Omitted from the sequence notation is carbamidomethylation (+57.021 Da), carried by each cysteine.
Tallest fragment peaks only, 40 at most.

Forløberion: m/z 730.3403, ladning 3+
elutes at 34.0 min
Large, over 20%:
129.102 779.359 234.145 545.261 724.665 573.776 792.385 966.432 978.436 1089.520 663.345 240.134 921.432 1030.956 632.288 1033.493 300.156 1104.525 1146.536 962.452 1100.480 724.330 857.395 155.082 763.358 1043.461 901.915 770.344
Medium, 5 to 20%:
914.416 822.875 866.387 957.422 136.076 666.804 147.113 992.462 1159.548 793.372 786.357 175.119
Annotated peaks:
129.102  y1-H2O
147.113  y1
155.082  int(PG)
234.145  y2
240.134  b2-H2O
545.261  b5
573.776  y11++
632.288  b6
663.345  y6
666.804  y13++
724.330  precursor-H2O+++
724.665  precursor-NH3+++
770.344  y16-H2O++
779.359  y16++
786.357  b8
792.385  y7
822.875  y17++
857.395  b9
866.387  y18++
901.915  y19++
914.416  b10
921.432  y8
957.422  y20-H2O++
966.432  y20++
978.436  b20++
992.462  y9
1030.956  y21++
1043.461  b11
1089.520  y10
1100.480  b12
1146.536  y11
Possible peptides:
#1 KEEASSPGAGEGPAEEGTRDSK (0.99)
Mods: none
Chemical formula: C87H141N27O39
Mass error: +5.1 ppm
Explained intensity: 85%
Backbone bonds with an ion: 17 of 21
From protein: Protein FAM83H (FAM83H, Q6ZRV2)

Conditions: Taxon: Homo sapiens. The sample: material: cell line; strain: SNU119. Digestion protease: trypsin. Frag. method: HCD.